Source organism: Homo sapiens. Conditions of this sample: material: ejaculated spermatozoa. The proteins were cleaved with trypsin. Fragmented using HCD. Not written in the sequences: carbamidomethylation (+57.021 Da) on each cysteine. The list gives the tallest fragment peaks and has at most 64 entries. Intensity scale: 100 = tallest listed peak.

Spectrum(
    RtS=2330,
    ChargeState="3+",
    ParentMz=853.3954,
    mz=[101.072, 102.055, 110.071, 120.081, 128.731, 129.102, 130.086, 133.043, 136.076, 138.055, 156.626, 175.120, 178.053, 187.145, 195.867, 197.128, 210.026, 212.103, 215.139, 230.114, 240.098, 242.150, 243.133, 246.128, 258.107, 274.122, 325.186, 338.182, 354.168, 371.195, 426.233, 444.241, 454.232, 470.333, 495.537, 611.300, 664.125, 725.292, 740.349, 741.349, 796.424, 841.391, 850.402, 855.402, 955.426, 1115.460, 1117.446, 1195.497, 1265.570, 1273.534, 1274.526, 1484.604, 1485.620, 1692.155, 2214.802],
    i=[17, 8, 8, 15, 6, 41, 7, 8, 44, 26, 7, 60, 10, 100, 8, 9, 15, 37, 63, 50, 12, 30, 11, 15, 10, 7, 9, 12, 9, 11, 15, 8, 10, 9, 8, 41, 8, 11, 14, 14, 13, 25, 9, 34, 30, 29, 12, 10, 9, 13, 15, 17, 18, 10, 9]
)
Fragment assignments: imm(Q) (101.072), imm(E) (102.055), imm(C(cam)) (133.043), imm(Y) (136.076), y1 (175.120), a2 (187.145), b2-H2O (197.128), int PN (212.103), b2 (215.139), int TQ (230.114), int QE-H2O (240.098), int QI (242.150), int EI (243.133), int CL-CO (246.128), int QE (258.107), int CL (274.122), y2 (338.182), int IQE (371.195), b4-H2O (426.233), b4 (444.241), y4 (611.300), y5 (740.349), b7-H2O (796.424), y6 (841.391), y7 (955.426), y8 (1115.460), y10 (1273.534), y10 iso1 (1274.526), y12 (1484.604), y12 iso1 (1485.620)
Assignment: TLTQIQEIM(ox)PNGTCNTECLYR - 99%
Modified residues: oxidation on M9
Formula: C105H172N30O38S3
Calculated monoisotopic mass: 2557.1611 Da
Matched intensity: 70%
Bonds covered: 11 of 20
Protein match: Protein MROH8 (MROH8, Q9H579)
Neutral mass: 2557.164 Da
Residues the ladder does not order: T1-L2, T3-Q4, I5-M9, P10-N11, G12-T13, C18-L19